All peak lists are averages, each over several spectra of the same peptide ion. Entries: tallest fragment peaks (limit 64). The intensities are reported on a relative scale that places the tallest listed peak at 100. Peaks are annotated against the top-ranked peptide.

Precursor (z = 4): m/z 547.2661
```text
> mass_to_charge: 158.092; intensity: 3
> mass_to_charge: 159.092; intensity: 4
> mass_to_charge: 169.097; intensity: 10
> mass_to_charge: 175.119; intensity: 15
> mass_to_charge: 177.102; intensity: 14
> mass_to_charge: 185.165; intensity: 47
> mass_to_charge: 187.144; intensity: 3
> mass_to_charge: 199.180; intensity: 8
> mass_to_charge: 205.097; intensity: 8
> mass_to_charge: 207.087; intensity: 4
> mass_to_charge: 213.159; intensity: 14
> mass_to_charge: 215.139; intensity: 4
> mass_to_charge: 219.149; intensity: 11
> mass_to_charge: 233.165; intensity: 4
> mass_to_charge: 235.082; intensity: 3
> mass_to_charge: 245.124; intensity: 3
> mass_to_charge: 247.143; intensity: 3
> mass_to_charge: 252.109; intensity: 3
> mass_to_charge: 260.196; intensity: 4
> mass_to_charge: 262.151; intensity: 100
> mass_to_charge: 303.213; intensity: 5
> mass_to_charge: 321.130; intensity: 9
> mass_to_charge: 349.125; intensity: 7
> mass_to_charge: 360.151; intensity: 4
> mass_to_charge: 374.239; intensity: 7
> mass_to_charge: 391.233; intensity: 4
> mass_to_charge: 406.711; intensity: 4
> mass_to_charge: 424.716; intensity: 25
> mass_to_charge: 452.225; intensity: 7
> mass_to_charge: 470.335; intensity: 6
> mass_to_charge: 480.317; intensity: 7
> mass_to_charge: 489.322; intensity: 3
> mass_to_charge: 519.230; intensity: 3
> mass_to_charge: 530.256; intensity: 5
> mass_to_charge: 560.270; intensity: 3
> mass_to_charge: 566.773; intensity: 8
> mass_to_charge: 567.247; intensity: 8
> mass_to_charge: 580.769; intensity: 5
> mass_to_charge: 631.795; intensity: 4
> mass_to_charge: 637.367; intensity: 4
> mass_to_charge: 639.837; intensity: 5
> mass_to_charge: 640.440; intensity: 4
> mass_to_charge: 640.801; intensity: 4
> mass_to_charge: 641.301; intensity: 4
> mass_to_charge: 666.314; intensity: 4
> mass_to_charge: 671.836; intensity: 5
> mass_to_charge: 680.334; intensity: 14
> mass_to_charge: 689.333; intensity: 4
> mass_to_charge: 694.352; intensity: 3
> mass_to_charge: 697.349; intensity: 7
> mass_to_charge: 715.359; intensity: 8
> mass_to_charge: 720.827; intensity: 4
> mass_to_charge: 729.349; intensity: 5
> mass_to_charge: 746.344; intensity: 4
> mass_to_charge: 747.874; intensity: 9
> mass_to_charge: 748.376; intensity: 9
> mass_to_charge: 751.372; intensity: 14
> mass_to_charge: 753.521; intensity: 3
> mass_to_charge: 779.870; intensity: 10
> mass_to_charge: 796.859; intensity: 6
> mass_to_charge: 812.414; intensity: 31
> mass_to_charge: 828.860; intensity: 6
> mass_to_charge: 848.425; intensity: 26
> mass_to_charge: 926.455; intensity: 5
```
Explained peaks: {"y1": 175.12, "y6": 694.35, "y13(2+)": 720.83, "y14(3+)": 519.23, "y15(2+)": 828.86, "b2": 213.16, "y1-NH3": 158.09, "y4-NH3(2+)": 245.12, "y13-H3PO4(2+)": 671.84, "y14-H3PO4(2+)": 729.35, "y15-H3PO4(2+)": 779.87, "y15-CH4SO(2+)": 796.86, "b15-H3PO4(2+)": 748.38, "a2": 185.17}
Candidates, best first:
* VLGFITDAGGRTS[Phospho]HTSIM[Oxidation]AR (0.45)
* VLGFITDAGGRT[Phospho]SHTSIM[Oxidation]AR (0.30)
* VLGFITDAGGRTSHT[Phospho]SIM[Oxidation]AR (0.10)
* VLGFITDAGGRTSHTS[Phospho]IM[Oxidation]AR (0.05)
These differ only in where the modification sits.

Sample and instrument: Organism of origin: Escherichia coli. Fragmentation technique: HCD.